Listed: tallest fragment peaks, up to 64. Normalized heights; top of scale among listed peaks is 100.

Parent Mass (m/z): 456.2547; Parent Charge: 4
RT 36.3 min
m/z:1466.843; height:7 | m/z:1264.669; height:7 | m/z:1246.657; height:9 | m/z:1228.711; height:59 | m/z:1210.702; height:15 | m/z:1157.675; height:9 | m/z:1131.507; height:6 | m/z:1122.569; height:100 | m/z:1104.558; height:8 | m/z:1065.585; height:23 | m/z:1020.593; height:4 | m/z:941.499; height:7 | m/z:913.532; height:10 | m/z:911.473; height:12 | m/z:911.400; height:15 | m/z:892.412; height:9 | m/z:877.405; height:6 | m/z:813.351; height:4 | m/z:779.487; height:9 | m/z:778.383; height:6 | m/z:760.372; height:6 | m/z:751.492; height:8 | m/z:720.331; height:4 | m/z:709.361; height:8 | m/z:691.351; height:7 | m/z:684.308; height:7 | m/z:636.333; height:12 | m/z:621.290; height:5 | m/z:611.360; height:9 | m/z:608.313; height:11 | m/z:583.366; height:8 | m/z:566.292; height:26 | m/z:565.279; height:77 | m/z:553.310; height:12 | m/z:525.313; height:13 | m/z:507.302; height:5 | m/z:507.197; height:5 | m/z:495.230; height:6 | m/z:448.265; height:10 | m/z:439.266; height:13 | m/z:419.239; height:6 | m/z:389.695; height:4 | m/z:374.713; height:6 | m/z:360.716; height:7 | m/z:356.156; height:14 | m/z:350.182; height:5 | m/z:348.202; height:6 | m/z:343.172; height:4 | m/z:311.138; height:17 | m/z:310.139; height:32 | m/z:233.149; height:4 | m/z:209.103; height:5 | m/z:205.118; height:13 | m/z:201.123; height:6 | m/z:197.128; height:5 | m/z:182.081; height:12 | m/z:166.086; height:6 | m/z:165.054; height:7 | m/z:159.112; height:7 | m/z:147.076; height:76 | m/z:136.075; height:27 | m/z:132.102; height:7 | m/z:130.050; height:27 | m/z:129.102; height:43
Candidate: ERGPIKTKQFAPIHAE
Assignment confidence: 90%
Other possibilities: none found
PTMs: none; Molecular formula: C82H132N24O23; Monoisotopic mass: 1820.9897 Da; Precursor mass error: -0.0 ppm; Share of listed intensity explained: 12%; Bond coverage: 4 of 15; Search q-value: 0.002; Taxon: Homo sapiens; Residues the ladder does not order: E1-G3, P4-I5, K6-A11, P12-I13, H14-E16
Fragment matches: y3 +HAE 356.156, y5 +PI 566.292, b3 +ERG 343.172, b5 +PI 553.310, b13 1466.843, y1-H2O 130.050, b9-H2O 1020.593, a5 525.313

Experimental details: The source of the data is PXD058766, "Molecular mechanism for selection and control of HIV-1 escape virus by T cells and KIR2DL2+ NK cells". Organisms in this study: Homo sapiens and Human immunodeficiency virus 1. The study examines how HLA-C*12:02-restricted CD8+ T cells select an HIV-1 Pol escape mutant (PolV472A) and how KIR2DL2+ NK cells recognise cells infected with it. HLA class I immunopeptidomes were profiled from CD4.221-C*12:02 cells infected with wild-type NL4-3 or the PolV472A mutant virus, each sample split into odd and even HPLC fraction pools. Recorded for this sample: strain: CD4.221-C*12:02; material: B lymphoblastoid cells; treatment: HIV-1 NL4-3 infection; genotype: virus wild type; time: 3 days post infection; extract: HLA class I peptides (W6/32 immunoprecipitation); fraction: even fraction pool. No protease was added before measurement. Instrument: Q Exactive HF.